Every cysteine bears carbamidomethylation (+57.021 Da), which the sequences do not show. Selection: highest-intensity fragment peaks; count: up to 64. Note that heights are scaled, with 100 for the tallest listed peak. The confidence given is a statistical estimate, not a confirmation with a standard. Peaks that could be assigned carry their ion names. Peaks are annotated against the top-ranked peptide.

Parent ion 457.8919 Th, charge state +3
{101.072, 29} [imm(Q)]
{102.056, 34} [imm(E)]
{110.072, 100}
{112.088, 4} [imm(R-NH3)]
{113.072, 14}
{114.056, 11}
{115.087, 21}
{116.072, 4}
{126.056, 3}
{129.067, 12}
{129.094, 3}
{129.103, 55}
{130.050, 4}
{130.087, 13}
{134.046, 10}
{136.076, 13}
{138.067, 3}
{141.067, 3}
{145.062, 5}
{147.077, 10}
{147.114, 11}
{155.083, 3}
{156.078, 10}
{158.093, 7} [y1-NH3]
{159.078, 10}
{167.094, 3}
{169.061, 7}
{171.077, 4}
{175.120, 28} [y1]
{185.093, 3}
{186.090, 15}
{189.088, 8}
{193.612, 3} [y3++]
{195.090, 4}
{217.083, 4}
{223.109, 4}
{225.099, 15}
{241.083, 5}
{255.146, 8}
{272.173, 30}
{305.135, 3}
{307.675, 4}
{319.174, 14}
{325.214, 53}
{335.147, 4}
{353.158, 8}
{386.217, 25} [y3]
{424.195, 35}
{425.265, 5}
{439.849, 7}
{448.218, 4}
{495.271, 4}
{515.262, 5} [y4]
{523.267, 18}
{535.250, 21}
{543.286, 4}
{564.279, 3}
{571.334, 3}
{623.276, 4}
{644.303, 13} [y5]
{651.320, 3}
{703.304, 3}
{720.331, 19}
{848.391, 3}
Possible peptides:
1. KRDQAEEEPNR [85%]
Modifications: none
Elemental formula: C54H90N20O22
Precursor error: +0.0 ppm
Backbone bonds with an ion: 4 of 10
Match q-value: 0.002
Observed mass: 1370.654 Da

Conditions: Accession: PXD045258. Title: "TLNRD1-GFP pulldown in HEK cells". This sample is of Homo sapiens origin. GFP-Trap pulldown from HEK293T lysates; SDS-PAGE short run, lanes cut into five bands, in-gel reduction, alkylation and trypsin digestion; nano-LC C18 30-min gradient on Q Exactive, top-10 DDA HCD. Sample details: strain: HEK293T; material: cell lysate; genotype: transient expression of GFP; treatment: GFP bait (control); medium: DMEM with 10% fetal bovine serum; extract: GFP-Trap pulldown. Protein cleavage by trypsin. Fragmentation was carried out by HCD, with Orbitrap Fusion Lumos as the instrument.